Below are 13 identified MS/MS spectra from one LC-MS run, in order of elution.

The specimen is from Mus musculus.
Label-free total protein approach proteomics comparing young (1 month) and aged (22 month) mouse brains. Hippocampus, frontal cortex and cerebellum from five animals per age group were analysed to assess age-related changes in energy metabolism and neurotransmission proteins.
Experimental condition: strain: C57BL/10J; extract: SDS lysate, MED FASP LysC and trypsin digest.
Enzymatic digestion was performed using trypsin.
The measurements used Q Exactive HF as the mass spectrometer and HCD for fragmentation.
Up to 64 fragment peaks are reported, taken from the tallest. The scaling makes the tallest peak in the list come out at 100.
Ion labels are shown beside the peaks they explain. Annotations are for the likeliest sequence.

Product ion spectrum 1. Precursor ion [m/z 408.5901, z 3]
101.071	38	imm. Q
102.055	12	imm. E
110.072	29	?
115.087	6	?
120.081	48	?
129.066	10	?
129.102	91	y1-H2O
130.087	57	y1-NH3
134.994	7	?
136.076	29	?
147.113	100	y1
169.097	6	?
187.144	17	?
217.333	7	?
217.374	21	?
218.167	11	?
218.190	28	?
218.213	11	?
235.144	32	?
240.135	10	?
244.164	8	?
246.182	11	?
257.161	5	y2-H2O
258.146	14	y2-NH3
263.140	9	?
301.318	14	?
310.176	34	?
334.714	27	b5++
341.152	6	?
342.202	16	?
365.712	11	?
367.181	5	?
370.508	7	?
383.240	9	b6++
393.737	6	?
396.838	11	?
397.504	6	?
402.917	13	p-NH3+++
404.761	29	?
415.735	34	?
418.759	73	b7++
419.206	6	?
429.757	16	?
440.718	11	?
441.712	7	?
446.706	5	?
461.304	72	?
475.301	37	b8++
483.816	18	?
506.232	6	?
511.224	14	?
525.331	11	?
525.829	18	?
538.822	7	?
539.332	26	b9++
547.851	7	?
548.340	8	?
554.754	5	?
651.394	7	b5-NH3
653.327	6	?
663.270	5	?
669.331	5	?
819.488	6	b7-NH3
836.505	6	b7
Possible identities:
#1 LRRLEPAIQK, 99%
Precursor error: -2.1 ppm | Share of listed intensity explained: 43% | Protein: Syntaxin-17 (Stx17, Q9D0I4) | Location: 10-19

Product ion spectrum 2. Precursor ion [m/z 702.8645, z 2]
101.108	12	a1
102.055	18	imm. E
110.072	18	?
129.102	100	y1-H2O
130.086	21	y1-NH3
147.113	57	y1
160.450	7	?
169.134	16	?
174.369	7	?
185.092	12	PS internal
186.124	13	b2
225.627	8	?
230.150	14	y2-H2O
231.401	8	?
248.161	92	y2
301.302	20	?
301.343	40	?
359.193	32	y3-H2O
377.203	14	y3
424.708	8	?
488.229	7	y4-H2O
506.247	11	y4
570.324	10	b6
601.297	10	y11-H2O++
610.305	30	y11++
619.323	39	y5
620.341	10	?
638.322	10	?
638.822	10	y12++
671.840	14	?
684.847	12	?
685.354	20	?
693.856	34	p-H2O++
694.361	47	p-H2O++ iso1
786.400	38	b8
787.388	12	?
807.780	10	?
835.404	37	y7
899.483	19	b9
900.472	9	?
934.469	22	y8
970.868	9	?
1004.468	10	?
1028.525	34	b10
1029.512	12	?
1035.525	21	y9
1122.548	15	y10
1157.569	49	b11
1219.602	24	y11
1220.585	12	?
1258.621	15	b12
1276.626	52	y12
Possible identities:
#1 KGPSTVTDLEETK, 99%
Precursor error: +0.0 ppm | Share of listed intensity explained: 77% | Protein: AP-2 complex subunit alpha-2 (Ap2a2, P17427) | Location: 619-631

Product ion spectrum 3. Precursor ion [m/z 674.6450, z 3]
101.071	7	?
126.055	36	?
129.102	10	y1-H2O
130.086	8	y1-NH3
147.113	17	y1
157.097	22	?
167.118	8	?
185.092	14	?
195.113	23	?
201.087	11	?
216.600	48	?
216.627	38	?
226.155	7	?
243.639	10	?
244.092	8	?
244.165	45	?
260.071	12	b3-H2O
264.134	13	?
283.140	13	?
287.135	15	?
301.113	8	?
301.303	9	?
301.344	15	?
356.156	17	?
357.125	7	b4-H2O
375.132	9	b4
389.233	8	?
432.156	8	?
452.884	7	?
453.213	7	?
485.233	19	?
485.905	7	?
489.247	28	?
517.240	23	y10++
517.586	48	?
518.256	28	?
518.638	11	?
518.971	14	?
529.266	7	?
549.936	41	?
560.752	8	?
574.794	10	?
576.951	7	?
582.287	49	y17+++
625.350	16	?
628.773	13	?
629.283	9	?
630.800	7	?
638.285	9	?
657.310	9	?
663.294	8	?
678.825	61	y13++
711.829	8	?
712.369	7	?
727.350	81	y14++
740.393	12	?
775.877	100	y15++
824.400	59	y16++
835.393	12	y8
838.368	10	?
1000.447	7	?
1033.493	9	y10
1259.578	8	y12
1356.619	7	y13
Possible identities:
#1 SCSPPPPPPEPTSEGRDSGK, 90%
Precursor error: -1.4 ppm | Share of listed intensity explained: 39% | Protein: Breast carcinoma-amplified sequence 1 homolog (Bcas1, Q80YN3) | Location: 388-407

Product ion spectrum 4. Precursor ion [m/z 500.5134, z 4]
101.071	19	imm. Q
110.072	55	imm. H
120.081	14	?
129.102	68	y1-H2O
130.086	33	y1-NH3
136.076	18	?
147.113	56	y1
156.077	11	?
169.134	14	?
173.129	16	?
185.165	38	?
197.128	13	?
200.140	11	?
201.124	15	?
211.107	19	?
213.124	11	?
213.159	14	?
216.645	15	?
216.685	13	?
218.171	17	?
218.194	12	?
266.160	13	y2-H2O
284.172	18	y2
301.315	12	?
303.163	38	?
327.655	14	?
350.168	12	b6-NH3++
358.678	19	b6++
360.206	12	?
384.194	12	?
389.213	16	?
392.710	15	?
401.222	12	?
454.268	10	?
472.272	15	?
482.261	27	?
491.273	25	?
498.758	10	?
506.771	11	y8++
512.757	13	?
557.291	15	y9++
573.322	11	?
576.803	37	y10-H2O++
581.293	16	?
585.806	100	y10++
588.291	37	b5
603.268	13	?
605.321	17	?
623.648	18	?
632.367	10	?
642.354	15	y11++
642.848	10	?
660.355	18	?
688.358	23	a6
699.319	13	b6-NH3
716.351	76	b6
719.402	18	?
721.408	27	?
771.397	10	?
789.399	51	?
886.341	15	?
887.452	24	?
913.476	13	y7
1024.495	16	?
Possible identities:
#1 LCRTNQIGTVNDRLMHK, 99%
Precursor error: -0.3 ppm | Share of listed intensity explained: 46% | Protein: IST1 homolog (Ist1, Q9CX00) | Location: 135-151

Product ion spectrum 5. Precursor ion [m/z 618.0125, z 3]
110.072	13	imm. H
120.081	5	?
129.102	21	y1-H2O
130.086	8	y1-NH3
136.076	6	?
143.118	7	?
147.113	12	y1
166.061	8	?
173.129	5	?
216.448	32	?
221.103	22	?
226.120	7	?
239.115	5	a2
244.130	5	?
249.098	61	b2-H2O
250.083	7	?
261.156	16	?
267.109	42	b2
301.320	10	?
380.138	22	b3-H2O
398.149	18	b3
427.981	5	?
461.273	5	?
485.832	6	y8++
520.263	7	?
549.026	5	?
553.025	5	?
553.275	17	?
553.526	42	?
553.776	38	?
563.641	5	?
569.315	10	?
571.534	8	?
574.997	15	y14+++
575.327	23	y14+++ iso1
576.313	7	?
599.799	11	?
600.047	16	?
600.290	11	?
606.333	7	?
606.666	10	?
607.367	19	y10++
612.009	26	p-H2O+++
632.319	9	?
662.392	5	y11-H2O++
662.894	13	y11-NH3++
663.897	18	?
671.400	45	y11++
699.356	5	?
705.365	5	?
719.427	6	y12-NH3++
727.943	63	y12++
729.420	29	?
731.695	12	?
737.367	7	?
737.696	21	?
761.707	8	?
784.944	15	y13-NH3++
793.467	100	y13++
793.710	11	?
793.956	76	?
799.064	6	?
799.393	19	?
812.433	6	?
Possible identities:
#1 EHMIQNEVSILRRVK, 90%
Precursor error: +0.4 ppm | Share of listed intensity explained: 49% | Protein: Serine/threonine-protein kinase DCLK1 (Dclk1, Q9JLM8) | Location: 446-460

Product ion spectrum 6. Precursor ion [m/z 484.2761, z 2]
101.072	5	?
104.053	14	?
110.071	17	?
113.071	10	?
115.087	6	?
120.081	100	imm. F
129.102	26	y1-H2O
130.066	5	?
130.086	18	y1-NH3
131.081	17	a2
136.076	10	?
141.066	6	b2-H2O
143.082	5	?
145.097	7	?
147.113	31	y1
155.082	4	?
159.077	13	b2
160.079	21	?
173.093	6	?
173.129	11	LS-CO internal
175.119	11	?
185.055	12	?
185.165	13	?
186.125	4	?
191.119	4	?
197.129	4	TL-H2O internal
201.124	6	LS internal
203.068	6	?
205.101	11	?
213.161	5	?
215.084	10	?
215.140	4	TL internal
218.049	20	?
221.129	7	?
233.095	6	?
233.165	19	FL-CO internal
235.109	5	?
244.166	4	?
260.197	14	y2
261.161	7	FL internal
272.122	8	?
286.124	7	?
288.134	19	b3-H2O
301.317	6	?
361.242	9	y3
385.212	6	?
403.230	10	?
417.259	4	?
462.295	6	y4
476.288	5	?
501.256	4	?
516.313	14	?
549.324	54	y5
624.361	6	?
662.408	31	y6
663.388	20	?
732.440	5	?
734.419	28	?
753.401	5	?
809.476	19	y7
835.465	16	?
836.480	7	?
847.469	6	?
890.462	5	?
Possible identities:
#1 GTFLSTTLK, 99%
Precursor error: -1.0 ppm | Share of listed intensity explained: 51%

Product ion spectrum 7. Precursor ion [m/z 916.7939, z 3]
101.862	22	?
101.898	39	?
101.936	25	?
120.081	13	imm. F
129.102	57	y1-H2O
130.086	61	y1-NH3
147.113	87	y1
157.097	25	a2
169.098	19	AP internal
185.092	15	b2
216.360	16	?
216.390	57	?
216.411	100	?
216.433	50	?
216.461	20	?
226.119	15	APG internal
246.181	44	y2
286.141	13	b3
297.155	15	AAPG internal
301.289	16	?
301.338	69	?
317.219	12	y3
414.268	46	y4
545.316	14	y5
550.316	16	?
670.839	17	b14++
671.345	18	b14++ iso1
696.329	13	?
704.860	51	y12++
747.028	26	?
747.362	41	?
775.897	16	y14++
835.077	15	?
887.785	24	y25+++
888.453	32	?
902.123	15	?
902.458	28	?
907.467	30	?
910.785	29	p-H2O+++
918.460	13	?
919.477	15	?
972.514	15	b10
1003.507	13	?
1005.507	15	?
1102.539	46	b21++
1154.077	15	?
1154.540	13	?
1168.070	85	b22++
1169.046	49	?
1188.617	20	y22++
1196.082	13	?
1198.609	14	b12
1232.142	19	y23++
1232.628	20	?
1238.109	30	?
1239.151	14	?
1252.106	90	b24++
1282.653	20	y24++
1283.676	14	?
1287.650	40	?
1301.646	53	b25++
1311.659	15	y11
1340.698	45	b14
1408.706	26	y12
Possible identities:
#1 SPTSGLATRTPEAAPGFYRNEMPAVK, 90%
Precursor error: -3.7 ppm | Share of listed intensity explained: 54% | Protein: Stxbp5l protein (Stxbp5l, B7ZN50) | Location: 721-746

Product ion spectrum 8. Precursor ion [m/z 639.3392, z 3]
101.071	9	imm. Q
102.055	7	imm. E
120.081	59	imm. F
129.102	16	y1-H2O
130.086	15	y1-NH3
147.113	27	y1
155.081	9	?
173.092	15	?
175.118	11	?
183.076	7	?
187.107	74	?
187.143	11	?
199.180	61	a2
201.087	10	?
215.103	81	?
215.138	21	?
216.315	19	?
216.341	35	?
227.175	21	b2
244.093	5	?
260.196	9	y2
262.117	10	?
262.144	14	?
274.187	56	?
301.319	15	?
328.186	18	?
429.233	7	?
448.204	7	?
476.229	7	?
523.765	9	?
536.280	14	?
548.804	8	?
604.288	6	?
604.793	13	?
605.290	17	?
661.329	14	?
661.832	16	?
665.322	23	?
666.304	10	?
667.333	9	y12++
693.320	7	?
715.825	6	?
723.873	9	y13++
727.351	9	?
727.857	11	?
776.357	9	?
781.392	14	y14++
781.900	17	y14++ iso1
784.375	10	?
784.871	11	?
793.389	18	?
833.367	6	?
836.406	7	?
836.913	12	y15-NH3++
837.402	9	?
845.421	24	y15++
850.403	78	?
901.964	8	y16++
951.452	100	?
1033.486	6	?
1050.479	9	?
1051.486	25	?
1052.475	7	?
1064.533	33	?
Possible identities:
#1 ILQDIASGRHSFCEVLK, 90%
Precursor error: -1.5 ppm | Share of listed intensity explained: 26% | Protein: NADH-ubiquinone oxidoreductase 75 kDa subunit, mitochondrial (Ndufs1, Q91VD9) | Location: 451-467
Probably co-isolated: DVLTGQEFDVR, charge 2, m/z 639.82; its peaks: y1 at 175.12, b2 at 215.10, y2 at 274.19, b3 at 328.19, b4 at 429.23, y4 at 536.28, y5 at 665.32, y7 at 850.40, y8 at 951.45, y9 at 1064.53

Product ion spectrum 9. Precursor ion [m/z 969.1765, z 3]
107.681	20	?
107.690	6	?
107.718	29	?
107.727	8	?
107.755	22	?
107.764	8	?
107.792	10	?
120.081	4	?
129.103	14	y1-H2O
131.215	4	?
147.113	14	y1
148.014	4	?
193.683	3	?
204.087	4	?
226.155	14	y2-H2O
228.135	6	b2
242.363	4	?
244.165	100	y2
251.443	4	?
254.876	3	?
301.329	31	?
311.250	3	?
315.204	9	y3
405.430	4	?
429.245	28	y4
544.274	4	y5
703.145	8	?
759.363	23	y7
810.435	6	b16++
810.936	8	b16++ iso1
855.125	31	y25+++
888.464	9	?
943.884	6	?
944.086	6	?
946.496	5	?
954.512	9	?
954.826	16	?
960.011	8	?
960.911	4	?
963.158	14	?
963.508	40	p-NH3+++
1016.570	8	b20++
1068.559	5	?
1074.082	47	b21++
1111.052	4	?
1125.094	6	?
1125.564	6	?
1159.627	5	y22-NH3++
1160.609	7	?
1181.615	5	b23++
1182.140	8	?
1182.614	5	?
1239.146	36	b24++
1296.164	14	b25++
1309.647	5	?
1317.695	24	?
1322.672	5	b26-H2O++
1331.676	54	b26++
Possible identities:
#1 VQDGGNPPRASSALLRVTVLDTNDNAPK, 90%
Precursor error: +0.8 ppm | Share of listed intensity explained: 59% | Protein: Protocadherin 1 (Pcdh1, F7BJK1) | Location: 91-118

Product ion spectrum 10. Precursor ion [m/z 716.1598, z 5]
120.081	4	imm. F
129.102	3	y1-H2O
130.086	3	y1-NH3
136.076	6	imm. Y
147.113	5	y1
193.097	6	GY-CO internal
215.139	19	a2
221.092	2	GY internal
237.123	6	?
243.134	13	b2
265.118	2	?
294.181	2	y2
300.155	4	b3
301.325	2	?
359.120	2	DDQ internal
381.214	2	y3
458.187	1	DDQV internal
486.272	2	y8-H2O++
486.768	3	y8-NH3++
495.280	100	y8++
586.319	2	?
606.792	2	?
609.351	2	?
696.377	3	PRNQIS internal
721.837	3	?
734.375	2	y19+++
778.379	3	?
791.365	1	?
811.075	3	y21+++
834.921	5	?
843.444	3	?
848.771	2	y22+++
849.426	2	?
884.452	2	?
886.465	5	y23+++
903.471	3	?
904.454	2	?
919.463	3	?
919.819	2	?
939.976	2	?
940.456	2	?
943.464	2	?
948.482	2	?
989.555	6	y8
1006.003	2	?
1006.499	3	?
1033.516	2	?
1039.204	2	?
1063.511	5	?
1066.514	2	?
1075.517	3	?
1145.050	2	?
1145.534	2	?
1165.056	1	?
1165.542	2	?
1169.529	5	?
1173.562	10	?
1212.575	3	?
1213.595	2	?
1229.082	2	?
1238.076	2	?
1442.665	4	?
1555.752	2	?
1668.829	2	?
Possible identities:
#1 IEGYDDQVLITEHGDLGNSRFLDPRNQISFK, 90%
Precursor error: -0.5 ppm | Share of listed intensity explained: 64% | Protein: F-actin-capping protein subunit alpha-1 (Capza1, P47753) | Location: 67-97

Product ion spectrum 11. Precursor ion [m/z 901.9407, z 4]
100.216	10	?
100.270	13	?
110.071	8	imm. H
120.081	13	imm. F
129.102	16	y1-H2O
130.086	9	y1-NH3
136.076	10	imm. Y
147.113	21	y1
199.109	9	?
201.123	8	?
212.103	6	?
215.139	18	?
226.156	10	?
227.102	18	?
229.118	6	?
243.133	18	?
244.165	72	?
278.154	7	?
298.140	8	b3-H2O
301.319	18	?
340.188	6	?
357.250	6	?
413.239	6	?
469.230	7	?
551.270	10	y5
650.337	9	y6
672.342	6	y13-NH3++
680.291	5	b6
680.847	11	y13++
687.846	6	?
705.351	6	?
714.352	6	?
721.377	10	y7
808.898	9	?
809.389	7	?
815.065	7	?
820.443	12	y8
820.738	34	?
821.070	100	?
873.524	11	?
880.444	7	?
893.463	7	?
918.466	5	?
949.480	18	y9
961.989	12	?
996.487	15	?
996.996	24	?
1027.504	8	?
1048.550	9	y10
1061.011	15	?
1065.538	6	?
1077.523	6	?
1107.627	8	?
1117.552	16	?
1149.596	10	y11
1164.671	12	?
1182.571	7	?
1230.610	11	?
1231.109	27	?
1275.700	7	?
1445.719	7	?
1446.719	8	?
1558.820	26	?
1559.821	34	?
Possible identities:
#1 DSLSNYVFQGQHPLTLNESNPNTVEVAVSTESK, 90%
Precursor error: +0.2 ppm | Share of listed intensity explained: 21% | Protein: Glutamate receptor ionotropic, NMDA 2A (Grin2a, P35436) | Location: 973-1005

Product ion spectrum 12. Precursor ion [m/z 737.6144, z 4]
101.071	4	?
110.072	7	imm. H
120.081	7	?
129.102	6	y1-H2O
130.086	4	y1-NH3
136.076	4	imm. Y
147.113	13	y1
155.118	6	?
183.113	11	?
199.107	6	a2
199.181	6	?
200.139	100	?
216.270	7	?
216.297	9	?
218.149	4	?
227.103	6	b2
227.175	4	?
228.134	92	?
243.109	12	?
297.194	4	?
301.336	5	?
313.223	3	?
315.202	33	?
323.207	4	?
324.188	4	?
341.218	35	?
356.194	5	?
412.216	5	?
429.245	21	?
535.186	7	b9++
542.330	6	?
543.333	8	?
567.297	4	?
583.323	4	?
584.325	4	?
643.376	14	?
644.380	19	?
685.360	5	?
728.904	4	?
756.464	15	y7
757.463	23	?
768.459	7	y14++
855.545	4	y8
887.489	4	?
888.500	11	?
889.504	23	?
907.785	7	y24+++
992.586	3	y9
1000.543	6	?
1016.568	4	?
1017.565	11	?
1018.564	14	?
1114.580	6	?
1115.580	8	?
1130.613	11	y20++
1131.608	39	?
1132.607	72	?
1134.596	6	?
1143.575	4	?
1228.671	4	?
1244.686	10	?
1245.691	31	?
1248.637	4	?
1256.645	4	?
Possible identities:
#1 PECWDGEHDIETPYGLLHVVIRGSPK, 90%
Precursor error: -1.7 ppm | Share of listed intensity explained: 12% | Protein: Protein NDRG4 (Ndrg4, Q8BTG7) | Location: 2-27

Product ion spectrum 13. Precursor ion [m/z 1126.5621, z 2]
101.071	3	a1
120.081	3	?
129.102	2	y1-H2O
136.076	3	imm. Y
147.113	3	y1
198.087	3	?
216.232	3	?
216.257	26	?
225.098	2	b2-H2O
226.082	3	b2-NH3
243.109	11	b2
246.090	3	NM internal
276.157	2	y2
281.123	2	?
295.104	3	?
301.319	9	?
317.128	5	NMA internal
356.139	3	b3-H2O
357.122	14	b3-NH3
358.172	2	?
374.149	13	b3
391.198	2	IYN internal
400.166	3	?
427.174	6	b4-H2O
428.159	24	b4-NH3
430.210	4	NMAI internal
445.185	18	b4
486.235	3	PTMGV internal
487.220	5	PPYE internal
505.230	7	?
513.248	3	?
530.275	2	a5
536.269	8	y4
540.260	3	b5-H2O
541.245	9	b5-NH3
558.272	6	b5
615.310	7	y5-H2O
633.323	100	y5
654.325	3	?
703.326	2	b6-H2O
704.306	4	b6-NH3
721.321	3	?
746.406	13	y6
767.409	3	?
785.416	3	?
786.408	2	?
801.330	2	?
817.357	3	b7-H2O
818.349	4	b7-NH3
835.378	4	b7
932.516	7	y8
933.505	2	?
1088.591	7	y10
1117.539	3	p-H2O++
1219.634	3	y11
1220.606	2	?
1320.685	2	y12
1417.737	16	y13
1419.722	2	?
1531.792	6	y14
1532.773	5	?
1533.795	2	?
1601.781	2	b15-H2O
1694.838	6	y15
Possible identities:
#1 QNMAIYNPTMGVSVLPPYEK, 99%
Precursor error: +3.5 ppm | Share of listed intensity explained: 79% | Protein: Nectin-1 (Nectin1, Q9JKF6) | Location: 76-95